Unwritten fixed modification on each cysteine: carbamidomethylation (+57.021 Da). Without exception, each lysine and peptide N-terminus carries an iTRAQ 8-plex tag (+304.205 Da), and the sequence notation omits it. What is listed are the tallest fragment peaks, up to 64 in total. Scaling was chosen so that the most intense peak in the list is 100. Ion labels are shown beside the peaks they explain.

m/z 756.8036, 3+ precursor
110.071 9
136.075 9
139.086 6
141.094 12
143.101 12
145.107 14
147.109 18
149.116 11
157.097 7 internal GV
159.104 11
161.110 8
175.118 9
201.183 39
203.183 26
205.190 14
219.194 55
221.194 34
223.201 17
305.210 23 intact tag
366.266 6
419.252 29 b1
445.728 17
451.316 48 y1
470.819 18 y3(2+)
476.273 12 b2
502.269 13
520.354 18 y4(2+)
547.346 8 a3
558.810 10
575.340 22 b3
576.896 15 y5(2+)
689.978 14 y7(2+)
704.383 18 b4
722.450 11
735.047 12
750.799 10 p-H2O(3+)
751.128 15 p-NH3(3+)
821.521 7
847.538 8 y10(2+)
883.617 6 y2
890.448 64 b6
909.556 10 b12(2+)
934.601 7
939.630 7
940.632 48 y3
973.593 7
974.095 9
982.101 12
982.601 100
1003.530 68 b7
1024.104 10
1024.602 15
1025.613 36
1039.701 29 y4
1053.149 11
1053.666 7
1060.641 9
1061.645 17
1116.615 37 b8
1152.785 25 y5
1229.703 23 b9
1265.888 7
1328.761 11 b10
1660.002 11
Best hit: NGVEADLILVGKK
Probability: 0.99
Calculated monoisotopic mass: 2267.3981 Da | Error: -4.0 ppm | Cleavages seen: 11 of 12 | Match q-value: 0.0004 | Protein: ATP synthase gamma chain, chloroplastic (ATPC, Q41075) | Residues: 166-178 | Order taken from the database: A5-D6

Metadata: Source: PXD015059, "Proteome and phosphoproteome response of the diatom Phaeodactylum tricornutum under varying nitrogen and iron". Derived from Phaeodactylum tricornutum. Sample details: material: cells. The sample was digested using trypsin. Tandem mass spectra were obtained on LTQ Orbitrap Velos.